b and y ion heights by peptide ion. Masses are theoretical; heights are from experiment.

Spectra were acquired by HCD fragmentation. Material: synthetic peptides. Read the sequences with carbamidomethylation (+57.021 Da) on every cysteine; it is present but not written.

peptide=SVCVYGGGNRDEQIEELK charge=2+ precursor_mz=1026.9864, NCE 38
147.113 42 y1
187.108 23 b2
260.197 36 y2
347.138 100 b3
389.239 9 y3
446.207 14 b4
518.282 16 y4
631.366 4 y5
711.807 3 b13^2
1165.505 11 b11
1294.548 14 b12
1330.660 3 y11
1422.607 10 b13
1444.703 23 y13
1607.766 12 y14
1664.733 4 b15

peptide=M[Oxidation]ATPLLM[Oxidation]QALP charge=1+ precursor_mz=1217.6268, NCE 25
219.080 2 b2
320.127 6 b3
530.264 6 b5
575.286 3 y5
643.348 21 b6
790.384 16 b7
898.507 16 y8
918.442 15 b8
989.479 55 b9
999.554 2 y9
1102.563 100 b10

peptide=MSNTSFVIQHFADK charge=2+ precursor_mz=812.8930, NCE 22
147.113 16 y1
262.140 38 y2
333.123 10 b3
333.177 27 y3
434.170 42 b4
480.245 42 y4
521.202 12 b5
617.304 64 y5
646.835 12 y11^2
703.857 86 y12^2
739.840 11 b13^2
745.363 65 y6
747.373 60 y13^2
767.339 33 b7
858.447 93 y7
880.423 14 b8
957.515 92 y8
1008.482 16 b9
1104.584 100 y9
1145.541 29 b10
1191.616 76 y10
1292.663 50 y11
1363.646 11 b12
1478.673 13 b13

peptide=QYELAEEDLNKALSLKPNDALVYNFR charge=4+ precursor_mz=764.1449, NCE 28
175.119 4 y1
292.129 21 b2
300.150 3 y4^2
322.187 2 y2
349.685 7 y5^2
421.172 16 b3
436.230 9 y3
534.256 2 b4
599.294 46 y4
604.807 35 y10^2
617.016 4 y16^3
655.030 5 y17^3
668.854 13 y11^2
686.357 2 b18^3
692.725 10 y18^3
698.362 37 y5
702.836 2 b12^2
725.396 5 y12^2
731.067 10 y19^3
759.378 5 b13^2
768.912 19 y13^2
774.081 29 y20^3
811.446 30 y6
817.096 55 y21^3
825.454 22 y14^2
840.775 100 y22^3
860.973 28 y15^2
878.469 35 y23^3
882.483 10 y7
921.484 38 y24^3
925.020 5 y16^2
975.838 5 y25^3
982.042 8 y17^2
997.510 4 y8
1038.584 3 y18^2
1111.553 3 y9
1160.618 3 y20^2
1208.606 30 y10